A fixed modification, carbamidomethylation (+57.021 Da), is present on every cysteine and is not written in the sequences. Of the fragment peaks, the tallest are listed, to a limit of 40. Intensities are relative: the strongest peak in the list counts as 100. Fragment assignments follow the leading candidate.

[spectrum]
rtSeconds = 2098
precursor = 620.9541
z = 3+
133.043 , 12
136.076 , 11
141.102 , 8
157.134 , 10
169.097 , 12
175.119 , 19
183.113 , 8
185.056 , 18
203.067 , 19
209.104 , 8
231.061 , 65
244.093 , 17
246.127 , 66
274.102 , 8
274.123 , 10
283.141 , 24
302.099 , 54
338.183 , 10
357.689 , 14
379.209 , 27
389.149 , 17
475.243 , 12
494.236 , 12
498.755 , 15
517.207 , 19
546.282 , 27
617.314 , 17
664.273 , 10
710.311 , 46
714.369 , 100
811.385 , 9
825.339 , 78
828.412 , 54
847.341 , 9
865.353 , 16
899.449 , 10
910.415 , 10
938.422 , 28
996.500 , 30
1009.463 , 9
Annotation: 714.369 = y6, 246.127 = a2, 828.412 = y7, 996.500 = y9, 546.282 = y4, 283.141 = int. NPA, 175.119 = y1, 517.207 = b4, 244.093 = int. DQ, 389.149 = b3, 617.314 = y5, 865.353 = b7, 498.755 = y9++, 357.689 = y6++, 475.243 = y3, 169.097 = int. PA, 133.043 = a1, 136.076 = immonium Y, 899.449 = y8, 664.273 = b5, 338.183 = y2, 274.123 = b2, 847.341 = b7-H2O, 811.385 = y7-NH3, 209.104 = int. AH, 141.102 = int. PA-CO
Call: CLDQFSNPANPAAHYR (confidence 99%)
Elemental formula: C80H117N25O25S; Error: +1.7 ppm; Matched intensity: 59%; Backbone bonds with an ion: 13 of 15; Precursor neutral mass: 1859.840 Da; Cleavage: one end was not made by the enzyme

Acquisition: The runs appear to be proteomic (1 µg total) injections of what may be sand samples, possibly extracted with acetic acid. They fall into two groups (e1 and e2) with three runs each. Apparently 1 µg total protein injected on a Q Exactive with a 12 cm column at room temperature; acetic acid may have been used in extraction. Protease used: trypsin. The fragments were produced by HCD.